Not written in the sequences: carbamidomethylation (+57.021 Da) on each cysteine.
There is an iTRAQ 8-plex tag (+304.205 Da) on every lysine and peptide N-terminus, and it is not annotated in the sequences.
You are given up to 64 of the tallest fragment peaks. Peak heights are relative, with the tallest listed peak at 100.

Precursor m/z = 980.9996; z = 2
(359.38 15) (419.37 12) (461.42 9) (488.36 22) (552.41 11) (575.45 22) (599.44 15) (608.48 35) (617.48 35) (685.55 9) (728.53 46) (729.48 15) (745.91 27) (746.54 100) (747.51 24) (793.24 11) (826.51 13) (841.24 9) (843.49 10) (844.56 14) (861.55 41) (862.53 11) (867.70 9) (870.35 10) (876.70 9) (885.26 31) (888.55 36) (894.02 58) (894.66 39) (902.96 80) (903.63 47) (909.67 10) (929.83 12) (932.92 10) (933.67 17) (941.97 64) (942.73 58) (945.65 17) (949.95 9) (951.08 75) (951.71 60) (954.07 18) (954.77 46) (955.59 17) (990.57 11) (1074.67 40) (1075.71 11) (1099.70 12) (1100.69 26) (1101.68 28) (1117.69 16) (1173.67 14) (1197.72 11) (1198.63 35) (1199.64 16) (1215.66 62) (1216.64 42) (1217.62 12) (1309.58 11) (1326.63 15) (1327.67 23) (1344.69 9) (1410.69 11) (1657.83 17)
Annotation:
m/z 359.38: y3 +LAR
m/z 488.36: y4 +E
m/z 746.54: y6 +EE
m/z 861.55: y7 +D
m/z 990.57: y8 +E
m/z 1216.64: y10 +PE
m/z 461.42: b1 +R
m/z 1100.69: b6
m/z 1215.66: b7 +D
m/z 608.48: b7 2+
m/z 894.02: b12 2+
m/z 843.49: y7-H2O
m/z 728.53: b3-NH3
m/z 954.77: b5-NH3
m/z 1197.72: b7-H2O
m/z 599.44: b2-H2O or y5-H2O
m/z 617.48: y5 or b2
m/z 1326.63: y11-H2O or b8-H2O
m/z 1327.67: b8-NH3 or y11-NH3
m/z 1344.69: y11 or b8
m/z 729.48: b3-NH3 13C
m/z 747.51: y6 13C
m/z 862.53: y7 13C
m/z 955.59: b5-NH3 13C
m/z 1217.62: y10 13C
Top candidate: RRQPEEDEEELAR - confident, 99%
PTMs: only the fixed ones
Calculated monoisotopic mass: 1959.9917 Da
Precursor mass error: -3.6 ppm
Share of listed intensity explained: 43%
Bond coverage: 8 of 12
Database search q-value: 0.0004
Source protein: AP-3 complex subunit delta-1 (Ap3d1, F7F0K5)
Protein positions: 655-667

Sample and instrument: This sample is of Rattus rattus origin. The sample: material: INS-1E insulinoma cells; strain: INS-1E. The protein sample was treated with trypsin for digestion. Instrument: LTQ Orbitrap Velos; fragmentation: CID. Fragment masses are of low resolution, good to about 0.5 m/z.